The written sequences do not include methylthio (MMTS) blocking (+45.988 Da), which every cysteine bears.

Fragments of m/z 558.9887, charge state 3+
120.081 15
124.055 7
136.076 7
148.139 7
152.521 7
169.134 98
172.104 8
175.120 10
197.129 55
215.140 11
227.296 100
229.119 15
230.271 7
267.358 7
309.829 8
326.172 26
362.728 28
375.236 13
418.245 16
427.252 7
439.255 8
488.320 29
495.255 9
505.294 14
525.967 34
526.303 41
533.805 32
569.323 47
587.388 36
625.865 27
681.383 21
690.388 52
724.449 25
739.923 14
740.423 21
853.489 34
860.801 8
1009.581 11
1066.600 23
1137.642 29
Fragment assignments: 175.120 [y1]; 375.236 [y3]; 488.320 [y4]; 587.388 [y5]; 724.449 [y6]; 362.728 [y6(2+)]; 853.489 [y7]; 427.252 [y7(2+)]; 1009.581 [y9]; 505.294 [y9(2+)]; 1066.600 [y10]; 533.805 [y10(2+)]; 1137.642 [y11]; 569.323 [y11(2+)]; 625.865 [y12(2+)]; 690.388 [y13(2+)]; 739.923 [y14(2+)]; 525.967 [y15(3+)]; 197.129 [b2]; 418.245 [y7-H2O(2+)]; 681.383 [y13-H2O(2+)]; 169.134 [a2]; 229.119 [internal-VE]; 326.172 [internal-PVE]; 439.255 [internal-PVEL]; 526.303 [y15(3+) M+1]; 740.423 [y14(2+) M+1]
Interpretation: VPVELAGGVEHVLSIR (confidence 0.99)
Chemical formula: C75H127N21O22 | Calculated monoisotopic mass: 1673.9465 Da | Precursor error: -1.3 ppm | Matched intensity: 79% | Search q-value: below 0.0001 | Order not fixed by the main ion series: G8-V9, S14-I15

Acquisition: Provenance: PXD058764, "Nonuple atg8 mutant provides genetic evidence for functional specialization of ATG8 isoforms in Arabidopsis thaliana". The sample under study is from Arabidopsis thaliana. Sample conditions: strain: Col-0; material: seedlings, 7-day-old; extract: streptavidin pull-down of biotinylated proteins, on-bead trypsin digest. The proteins were cleaved with trypsin. Mass spectrometer Orbitrap Exploris 480, fragmentation HCD.